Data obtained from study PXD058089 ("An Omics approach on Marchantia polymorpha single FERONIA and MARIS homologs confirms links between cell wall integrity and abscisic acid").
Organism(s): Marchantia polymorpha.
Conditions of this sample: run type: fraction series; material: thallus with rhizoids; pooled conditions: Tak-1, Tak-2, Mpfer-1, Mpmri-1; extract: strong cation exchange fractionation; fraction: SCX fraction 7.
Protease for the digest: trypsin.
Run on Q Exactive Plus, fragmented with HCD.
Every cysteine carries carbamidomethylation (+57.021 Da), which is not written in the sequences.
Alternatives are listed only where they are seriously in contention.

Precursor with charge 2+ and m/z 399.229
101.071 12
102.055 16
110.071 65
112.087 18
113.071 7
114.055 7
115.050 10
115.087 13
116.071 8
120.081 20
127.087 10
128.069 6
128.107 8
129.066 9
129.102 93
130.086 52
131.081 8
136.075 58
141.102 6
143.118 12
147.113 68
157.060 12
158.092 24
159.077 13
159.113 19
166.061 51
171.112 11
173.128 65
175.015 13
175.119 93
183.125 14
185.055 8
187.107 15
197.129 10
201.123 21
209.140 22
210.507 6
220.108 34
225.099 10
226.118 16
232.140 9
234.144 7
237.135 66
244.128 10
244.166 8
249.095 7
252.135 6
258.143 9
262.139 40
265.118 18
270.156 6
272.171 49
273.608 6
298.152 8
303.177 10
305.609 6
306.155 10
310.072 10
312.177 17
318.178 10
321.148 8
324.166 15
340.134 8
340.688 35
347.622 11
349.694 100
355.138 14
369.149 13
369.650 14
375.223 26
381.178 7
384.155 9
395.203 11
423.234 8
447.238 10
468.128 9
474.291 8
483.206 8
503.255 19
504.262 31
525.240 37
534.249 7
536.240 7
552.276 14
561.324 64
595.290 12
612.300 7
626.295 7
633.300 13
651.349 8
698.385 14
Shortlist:
* VHSVIDK (confident, 99%)
PTMs: none
Formula: C35H60N10O11
Calculated mass: 796.4443 Da
Explained intensity: 38%
Bonds covered: 6 of 6
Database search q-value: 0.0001
Measured neutral mass: 796.443 Da
Ion assignments: y1 at 147.113; y2 at 262.139; y3 at 375.223; y4 at 474.291; y5 at 561.324; y6 at 698.385; y6^2 at 349.694; b2 at 237.135; b3 at 324.166; b4 at 423.234; b6 at 651.349; y1-H2O at 129.102; y1-NH3 at 130.086; y2-H2O at 244.128; y6-H2O^2 at 340.688; b3-H2O at 306.155; a2 at 209.140; H immonium at 110.071